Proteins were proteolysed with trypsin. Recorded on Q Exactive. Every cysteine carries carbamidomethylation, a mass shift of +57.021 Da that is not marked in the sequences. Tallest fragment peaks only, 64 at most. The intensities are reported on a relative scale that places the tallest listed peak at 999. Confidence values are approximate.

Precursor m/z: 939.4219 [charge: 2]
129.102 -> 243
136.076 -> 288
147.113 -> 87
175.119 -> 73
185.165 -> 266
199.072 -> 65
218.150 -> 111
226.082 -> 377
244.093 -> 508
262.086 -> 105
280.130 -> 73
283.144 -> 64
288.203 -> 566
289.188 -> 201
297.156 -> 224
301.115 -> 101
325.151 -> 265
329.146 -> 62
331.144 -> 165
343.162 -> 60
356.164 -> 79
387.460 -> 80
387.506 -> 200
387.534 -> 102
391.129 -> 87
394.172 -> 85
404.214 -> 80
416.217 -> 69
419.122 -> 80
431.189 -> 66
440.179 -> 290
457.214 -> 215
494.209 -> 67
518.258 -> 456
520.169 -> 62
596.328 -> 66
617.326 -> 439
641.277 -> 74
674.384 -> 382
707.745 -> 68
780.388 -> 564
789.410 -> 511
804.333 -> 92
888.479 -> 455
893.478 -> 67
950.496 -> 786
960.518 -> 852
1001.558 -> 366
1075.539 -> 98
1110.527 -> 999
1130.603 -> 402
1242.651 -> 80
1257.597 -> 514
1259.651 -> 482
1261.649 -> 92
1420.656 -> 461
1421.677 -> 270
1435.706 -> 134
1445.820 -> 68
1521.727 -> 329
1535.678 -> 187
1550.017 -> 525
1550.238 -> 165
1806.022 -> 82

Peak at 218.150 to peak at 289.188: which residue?
Observed difference: 71.038. Matching residue: alanine (A). Residue mass: 71.037.

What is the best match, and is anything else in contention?
1. ENVDYFCGLYVNDAAK | 0.99

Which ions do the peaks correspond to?
147.113 is y1, 218.150 is y2, 289.188 is y3, 404.214 is y4, 518.258 is y5, 617.326 is y6, 780.388 is y7, 893.478 is y8, 950.496 is y9, 1110.527 is y10, 1257.597 is y11, 1420.656 is y12, 1535.678 is y13, 244.093 is b2, 343.162 is b3, 129.102 is y1-H2O, 226.082 is b2-H2O, 325.151 is b3-H2O, 440.179 is b4-H2O, 301.115 is int. NDA, 329.146 is int. NVD, 331.144 is int. CGL, 494.209 is int. CGLY, 136.076 is immonium Y

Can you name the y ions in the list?
y1, y2, y3, y4, y5, y6, y7, y8, y9, y10, y11, y12 and y13.

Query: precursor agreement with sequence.
Theoretical m/z 939.4224; mass error -0.5 ppm.

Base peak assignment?
m/z: 1110.527 | Ion: y10 | Description: the last 10 residues (CGLYVNDAAK), charge 1+

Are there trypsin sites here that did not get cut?
Count: 0.